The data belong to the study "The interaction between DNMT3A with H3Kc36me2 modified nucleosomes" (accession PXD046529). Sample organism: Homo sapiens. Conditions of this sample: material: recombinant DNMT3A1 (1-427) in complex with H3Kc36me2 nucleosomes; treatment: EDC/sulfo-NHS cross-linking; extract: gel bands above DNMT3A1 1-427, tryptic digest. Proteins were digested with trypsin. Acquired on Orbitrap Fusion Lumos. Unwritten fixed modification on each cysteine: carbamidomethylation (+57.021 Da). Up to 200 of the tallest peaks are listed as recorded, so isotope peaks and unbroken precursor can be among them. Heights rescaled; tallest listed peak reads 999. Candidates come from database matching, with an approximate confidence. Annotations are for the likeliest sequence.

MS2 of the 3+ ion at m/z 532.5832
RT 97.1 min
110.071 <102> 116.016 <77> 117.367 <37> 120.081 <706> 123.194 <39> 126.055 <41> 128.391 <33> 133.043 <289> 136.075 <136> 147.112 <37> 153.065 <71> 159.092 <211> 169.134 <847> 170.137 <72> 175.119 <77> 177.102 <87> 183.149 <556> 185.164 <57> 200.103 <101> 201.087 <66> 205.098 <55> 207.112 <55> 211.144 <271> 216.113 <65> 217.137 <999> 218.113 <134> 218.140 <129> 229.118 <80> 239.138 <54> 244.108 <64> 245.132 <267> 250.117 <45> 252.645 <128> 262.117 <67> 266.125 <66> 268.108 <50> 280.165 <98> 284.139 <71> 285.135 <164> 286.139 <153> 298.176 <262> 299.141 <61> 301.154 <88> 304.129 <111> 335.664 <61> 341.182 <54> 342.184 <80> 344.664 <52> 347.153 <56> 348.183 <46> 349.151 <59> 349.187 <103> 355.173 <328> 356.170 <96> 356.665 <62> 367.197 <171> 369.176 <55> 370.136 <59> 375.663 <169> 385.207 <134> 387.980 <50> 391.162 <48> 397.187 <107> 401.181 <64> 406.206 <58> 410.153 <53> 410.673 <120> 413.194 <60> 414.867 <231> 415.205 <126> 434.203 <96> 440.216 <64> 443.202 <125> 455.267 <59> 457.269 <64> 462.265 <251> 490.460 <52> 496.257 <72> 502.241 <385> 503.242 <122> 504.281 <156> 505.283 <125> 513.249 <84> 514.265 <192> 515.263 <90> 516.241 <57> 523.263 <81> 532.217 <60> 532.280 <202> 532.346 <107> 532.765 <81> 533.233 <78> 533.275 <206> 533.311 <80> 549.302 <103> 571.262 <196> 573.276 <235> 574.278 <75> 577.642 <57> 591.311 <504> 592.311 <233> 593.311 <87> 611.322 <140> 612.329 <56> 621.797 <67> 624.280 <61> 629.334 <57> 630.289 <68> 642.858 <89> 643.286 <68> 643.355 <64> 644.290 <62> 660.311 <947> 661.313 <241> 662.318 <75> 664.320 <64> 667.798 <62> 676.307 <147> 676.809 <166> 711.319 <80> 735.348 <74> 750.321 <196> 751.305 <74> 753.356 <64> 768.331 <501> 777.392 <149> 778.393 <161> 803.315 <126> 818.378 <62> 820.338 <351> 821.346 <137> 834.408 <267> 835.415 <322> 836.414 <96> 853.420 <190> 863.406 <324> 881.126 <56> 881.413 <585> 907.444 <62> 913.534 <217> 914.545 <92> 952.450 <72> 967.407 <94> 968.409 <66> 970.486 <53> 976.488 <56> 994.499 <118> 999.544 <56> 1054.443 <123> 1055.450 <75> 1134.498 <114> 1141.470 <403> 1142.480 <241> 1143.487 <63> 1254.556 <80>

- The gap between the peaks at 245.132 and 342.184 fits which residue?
  Here the gap is 97.052, a match for proline (P) with its residue mass of 97.053.

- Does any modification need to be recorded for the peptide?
  No, there is none to report.

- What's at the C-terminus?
  The residue is alanine (A).

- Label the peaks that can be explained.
  m/z 218.113: y2
m/z 355.173: y3
m/z 502.241: y4
m/z 573.276: y5
m/z 660.311: y6
m/z 820.338: y7
m/z 410.673: y7^2
m/z 967.407: y8
m/z 1054.443: y9
m/z 1141.470: y10
m/z 1254.556: y11
m/z 676.307: y12^2
m/z 245.132: b2
m/z 342.184: b3
m/z 455.267: b4
m/z 629.334: b6
m/z 200.103: y2-18
m/z 201.087: y2-17
m/z 643.286: y6-17
m/z 803.315: y7-17
m/z 667.798: y12-17^2
m/z 611.322: b6-18
m/z 217.137: a2
m/z 280.165: internal PLS-18
m/z 298.176: internal PLS
m/z 356.170: internal AFH
m/z 385.207: internal PLSS
m/z 413.194: internal FHQ
m/z 443.202: internal SAFH
m/z 110.071: imm(H)
m/z 120.081: imm(F)
m/z 133.043: imm(C(cam))
m/z 218.140: a2 isotope
m/z 503.242: y4 isotope
m/z 574.278: y5 isotope
m/z 612.329: b6-18 isotope
m/z 661.313: y6 isotope
m/z 662.318: y6 2nd isotope
m/z 676.809: y12^2 isotope
m/z 821.346: y7 isotope
m/z 968.409: y8 isotope
m/z 1055.450: y9 isotope
m/z 1142.480: y10 isotope
m/z 1143.487: y10 2nd isotope

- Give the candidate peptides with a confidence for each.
  LMPLSSFCSAFHQA
Chance of being right: 0.99